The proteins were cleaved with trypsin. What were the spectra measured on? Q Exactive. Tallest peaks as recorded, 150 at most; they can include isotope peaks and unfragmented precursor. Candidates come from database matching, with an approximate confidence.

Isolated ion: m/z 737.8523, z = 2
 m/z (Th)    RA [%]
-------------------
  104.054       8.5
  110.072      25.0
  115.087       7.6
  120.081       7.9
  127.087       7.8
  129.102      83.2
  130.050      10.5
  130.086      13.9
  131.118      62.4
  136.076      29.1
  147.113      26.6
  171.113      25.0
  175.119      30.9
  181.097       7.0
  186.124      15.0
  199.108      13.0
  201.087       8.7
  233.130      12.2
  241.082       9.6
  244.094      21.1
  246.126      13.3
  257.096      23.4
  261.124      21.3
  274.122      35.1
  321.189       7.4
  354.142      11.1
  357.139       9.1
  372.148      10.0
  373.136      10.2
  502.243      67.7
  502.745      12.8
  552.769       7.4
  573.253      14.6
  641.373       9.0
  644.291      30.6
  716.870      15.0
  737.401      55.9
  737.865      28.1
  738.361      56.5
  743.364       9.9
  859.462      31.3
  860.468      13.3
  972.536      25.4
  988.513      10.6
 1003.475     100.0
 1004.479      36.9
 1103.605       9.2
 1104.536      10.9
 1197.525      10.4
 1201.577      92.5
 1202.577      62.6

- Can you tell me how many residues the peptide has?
  The peptide has 12 residues.

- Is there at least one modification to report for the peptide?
  Yes, it has carbamidomethylation on C2 and carbamidomethylation on C10.

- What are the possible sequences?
  LC(cam)PTPYVAHC(cam)TR
Assignment confidence: almost certain

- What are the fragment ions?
  y1 175.119; y4 573.253; y5 644.291; y6 743.364; y8 1003.475; y8²⁺ 502.243; y9 1104.536; y9²⁺ 552.769; y10 1201.577; b2 274.122; a2 246.126; int(VA) 171.113; int(PT-H2O) 181.097; int(PT) 199.108; int(PY-CO) 233.130; int(PY) 261.124; imm. H 110.072; imm. Y 136.076; y8²⁺ iso1 502.745; y8 iso1 1004.479; y10 iso1 1202.577

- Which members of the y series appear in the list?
  y1, y4, y5, y6, y8, y9 and y10.

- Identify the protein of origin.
  Phosphoglucomutase (DPMN_117174, A0A9D4KQ52), residues 126 to 137.